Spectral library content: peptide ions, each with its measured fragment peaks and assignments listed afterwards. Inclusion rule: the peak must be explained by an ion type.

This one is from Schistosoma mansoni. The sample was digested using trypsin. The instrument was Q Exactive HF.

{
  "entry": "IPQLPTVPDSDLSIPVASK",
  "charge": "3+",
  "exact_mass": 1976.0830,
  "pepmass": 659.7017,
  "peak_mz": [147.11,169.13,173.13,183.11,183.15,185.09,197.13,201.12,211.14,213.09,226.12,234.14,268.17,305.18,339.20,355.20,411.26,415.14,424.29,452.29,501.30,614.39,636.37,701.42,721.46,731.44,749.45,814.50,1163.60],
  "int": [0.086,0.082,0.055,0.042,0.055,0.057,0.143,0.034,0.045,0.128,0.130,0.085,0.079,0.244,0.312,0.058,0.058,0.358,0.038,0.157,1.000,0.172,0.044,0.353,0.073,0.065,0.339,0.155,0.068],
  "annotation": ["y1","internal-VP-CO","internal-TV-CO","internal-TV-H2O","a2","internal-PD-CO","internal-VP","internal-TV","b2","internal-PD","internal-PQ","y2","internal-PVA","y3","b3","internal-PVAS","internal-LPTV","internal-PDSD","a4","b4","y5","y6","internal-PQLPTV","y7","a7","b7-H2O","b7","y8","b11"]
}
Match probability: 0.99

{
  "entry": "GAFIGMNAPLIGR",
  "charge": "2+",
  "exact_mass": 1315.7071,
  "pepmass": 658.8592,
  "peak_mz": [120.08,175.12,183.15,211.14,232.14,233.16,261.16,276.13,303.11,345.22,374.15,538.33,555.36,626.40,740.44,871.48,911.48,928.50,1041.59],
  "int": [0.450,0.042,0.049,0.017,0.065,0.063,0.011,0.147,0.011,0.013,0.010,0.034,0.246,0.108,0.209,0.185,0.044,1.000,0.172],
  "annotation": ["imm. F","y1","internal-PL-CO","internal-PL","y2","internal-FI-CO","internal-FI","b3","internal-GMN","y3","internal-GMNA","y5-NH3","y5","y6","y7","y8","y9-NH3","y9","y10"]
}
Match probability: 0.99

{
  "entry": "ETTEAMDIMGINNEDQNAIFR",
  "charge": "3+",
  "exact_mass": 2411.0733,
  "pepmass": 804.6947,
  "peak_mz": [175.12,213.09,228.13,231.10,233.16,261.16,318.11,322.19,435.27,443.18,506.31,620.35,748.41,863.43,992.48,1106.52,1203.55,1220.56],
  "int": [0.414,0.204,0.096,0.097,0.166,0.216,0.110,0.638,0.172,0.113,0.211,0.140,0.579,0.988,0.271,0.398,0.249,1.000],
  "annotation": ["y1","b2-H2O","internal-IN","b2","internal-IF-CO","internal-IF","internal-AMD","y2","y3","b4-H2O","y4","y5","y6","y7","y8","y9","y10-NH3","y10"]
}
Match probability: 0.99